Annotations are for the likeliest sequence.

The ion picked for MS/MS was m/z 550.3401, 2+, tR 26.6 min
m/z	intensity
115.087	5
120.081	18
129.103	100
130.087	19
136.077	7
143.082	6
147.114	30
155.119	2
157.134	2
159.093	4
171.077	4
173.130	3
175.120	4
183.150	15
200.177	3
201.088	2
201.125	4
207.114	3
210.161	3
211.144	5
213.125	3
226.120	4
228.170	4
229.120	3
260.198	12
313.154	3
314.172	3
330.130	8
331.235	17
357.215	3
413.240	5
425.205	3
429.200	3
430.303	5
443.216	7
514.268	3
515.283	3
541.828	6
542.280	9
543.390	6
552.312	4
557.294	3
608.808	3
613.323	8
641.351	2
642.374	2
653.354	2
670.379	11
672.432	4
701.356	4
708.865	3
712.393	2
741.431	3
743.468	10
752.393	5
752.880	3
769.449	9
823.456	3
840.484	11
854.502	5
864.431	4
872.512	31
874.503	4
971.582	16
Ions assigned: 129.103 y1-H2O+, 130.087 y1-NH3+, 147.114 y1+, 200.177 a2+, 201.088 internal EA, 201.125 internal VE-CO, 210.161 b2-H2O+, 211.144 b2-NH3+, 228.170 b2+, 229.120 internal VE, 260.198 y2+, 314.172 internal AEL, 330.130 internal EAE, 331.235 y3+, 357.215 b3+, 413.240 internal AELV, 429.200 internal VEAE, 430.303 y4+, 443.216 internal EAEL, 541.828 p-NH3++, 543.390 y5+, 557.294 b5+, 653.354 b6-NH3+, 670.379 b6+, 672.432 y6+, 743.468 y7+, 769.449 b7+, 823.456 b8-NH3+, 840.484 b8+, 854.502 y8-H2O+, 872.512 y8+, 971.582 y9+
Leading candidate: KVEAELVALK - 70%; alternatively KVEAEIVALK - 30%
The I/L forms fit the peaks equally well.

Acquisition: Digest: trypsin. Frag. method: HCD.